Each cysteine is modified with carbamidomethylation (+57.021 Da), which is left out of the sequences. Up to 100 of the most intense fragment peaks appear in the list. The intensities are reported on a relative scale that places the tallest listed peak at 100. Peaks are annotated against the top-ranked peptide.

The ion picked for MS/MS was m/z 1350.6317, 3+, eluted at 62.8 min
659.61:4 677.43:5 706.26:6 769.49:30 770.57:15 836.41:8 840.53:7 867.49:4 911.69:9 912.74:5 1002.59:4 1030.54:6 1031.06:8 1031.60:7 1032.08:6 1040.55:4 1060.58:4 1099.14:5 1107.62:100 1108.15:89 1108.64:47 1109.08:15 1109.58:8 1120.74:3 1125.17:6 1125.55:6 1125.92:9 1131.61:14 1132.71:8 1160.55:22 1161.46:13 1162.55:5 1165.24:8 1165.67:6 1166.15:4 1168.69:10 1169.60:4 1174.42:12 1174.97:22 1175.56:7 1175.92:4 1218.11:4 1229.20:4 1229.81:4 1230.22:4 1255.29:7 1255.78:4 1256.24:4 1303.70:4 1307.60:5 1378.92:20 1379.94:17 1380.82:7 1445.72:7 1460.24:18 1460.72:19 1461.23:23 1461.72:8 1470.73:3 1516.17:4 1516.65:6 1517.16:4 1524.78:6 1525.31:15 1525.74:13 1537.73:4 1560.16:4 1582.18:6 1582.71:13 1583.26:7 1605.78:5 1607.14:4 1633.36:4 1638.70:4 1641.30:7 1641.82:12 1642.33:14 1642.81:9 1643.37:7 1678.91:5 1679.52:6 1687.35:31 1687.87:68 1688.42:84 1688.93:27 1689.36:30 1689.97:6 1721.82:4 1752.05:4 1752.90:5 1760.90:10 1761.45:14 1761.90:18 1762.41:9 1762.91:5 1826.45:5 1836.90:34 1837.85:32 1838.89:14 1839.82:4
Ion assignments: y23++ at 1107.62, b17 at 1836.90, b17 isotope at 1837.85, y34++ at 1687.35, y8 at 769.49, b28-H2O++ at 1461.23, y15 at 1378.92, y30++ at 1460.24, y15 isotope at 1379.94, y8 isotope at 770.57, b10 at 1131.61, y32++ at 1582.71, y35+++ at 1174.42, y35++ at 1760.90, y13 at 1168.69, y10 at 911.69, b10 isotope at 1132.71, y24++ at 1165.24, y9 at 840.53, b32++ at 1641.30, y31++ at 1524.78, b6 at 677.43, b31++ at 1605.78, y10 isotope at 912.74, y13 isotope at 1169.60, b9 at 1002.59, y11 at 1040.55, y26++ at 1229.20, b16 at 1721.82
Top hit: SAELEFPLDEPDSM(diox)GADPGPPDEKDPLGAEAAPGALGQVK
ID confidence: speculative
Observed mass: 4048.873 Da

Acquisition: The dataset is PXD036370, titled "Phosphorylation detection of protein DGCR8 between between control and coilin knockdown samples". The material is from Homo sapiens. Sample conditions: material: DGCR8 protein gel band; genotype: coilin knockdown; extract: in-gel tryptic digest. The protease here was trypsin. Fragment spectra were generated by CID and measured on Orbitrap Fusion. Expect fragment mass errors of up to 0.5 m/z.